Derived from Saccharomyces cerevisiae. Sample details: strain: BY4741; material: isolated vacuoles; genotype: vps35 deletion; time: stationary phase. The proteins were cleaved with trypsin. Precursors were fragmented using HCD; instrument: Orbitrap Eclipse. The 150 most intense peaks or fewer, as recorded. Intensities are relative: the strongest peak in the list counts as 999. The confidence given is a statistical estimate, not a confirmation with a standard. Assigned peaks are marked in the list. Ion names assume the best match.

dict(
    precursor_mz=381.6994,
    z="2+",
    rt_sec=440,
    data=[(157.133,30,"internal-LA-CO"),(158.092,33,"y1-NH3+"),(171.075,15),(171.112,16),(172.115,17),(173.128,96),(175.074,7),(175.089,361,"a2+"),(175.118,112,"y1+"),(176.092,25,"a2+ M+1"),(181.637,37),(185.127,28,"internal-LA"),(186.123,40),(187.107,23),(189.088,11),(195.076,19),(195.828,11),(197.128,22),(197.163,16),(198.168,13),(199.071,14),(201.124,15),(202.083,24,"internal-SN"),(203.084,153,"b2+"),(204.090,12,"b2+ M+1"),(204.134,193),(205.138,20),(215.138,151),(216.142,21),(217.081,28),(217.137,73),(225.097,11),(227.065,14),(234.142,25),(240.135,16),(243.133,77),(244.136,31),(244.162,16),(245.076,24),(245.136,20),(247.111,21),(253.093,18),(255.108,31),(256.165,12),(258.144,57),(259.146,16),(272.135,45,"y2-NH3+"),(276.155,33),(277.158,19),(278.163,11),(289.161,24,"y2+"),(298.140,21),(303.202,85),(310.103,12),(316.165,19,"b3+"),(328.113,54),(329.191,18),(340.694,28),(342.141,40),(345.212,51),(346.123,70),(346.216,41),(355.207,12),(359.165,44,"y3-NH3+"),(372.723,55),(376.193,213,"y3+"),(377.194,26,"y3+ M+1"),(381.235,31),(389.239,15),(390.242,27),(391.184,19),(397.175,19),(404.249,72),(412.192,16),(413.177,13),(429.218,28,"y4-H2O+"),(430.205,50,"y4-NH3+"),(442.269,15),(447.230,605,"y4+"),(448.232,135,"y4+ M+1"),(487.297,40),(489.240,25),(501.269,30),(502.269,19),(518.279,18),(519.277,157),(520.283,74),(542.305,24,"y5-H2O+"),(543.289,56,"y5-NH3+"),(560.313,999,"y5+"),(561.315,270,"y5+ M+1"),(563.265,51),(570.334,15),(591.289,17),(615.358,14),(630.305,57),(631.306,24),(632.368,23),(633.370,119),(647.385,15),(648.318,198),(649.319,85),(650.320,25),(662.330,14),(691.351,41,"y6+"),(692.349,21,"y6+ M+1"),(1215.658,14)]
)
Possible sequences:
* AMLASNR [99%]
Mods: none
Intensity explained: 53%
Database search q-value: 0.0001
From protein: Protein transport protein SEC61 (SEC61, P32915)
Protein positions: 68-74
Protein's organism: Saccharomyces cerevisiae
Order not shown by the fragments: none